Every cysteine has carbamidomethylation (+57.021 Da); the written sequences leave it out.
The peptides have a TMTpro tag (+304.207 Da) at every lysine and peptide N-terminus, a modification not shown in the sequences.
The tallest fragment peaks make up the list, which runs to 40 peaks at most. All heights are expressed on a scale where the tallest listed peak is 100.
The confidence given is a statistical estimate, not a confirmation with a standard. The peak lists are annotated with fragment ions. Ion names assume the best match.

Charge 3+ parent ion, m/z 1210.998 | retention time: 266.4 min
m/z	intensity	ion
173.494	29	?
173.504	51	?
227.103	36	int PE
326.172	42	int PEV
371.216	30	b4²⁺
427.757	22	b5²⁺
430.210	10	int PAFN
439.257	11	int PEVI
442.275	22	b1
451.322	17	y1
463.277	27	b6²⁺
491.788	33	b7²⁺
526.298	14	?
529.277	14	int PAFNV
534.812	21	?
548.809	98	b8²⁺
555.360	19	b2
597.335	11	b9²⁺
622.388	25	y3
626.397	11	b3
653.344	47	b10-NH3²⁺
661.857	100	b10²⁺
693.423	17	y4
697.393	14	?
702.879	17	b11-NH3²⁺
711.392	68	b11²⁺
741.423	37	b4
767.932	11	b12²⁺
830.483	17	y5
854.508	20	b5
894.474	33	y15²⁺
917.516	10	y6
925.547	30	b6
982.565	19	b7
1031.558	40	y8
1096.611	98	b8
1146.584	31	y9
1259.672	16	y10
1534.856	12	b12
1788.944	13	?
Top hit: HIADLAGNPEVILPVPAFNVIN(+0.98)GGSHAGNK
How sure: firm, 99%
Modified residues: deamidation on N22
Calculated mass: 3629.9815 Da
Intensity explained: 88%
Neutral mass: 3629.972 Da

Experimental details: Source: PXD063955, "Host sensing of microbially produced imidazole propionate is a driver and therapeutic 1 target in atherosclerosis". The sample under study is from Mus musculus. The digesting enzyme was trypsin. These are HCD spectra acquired on Orbitrap Fusion.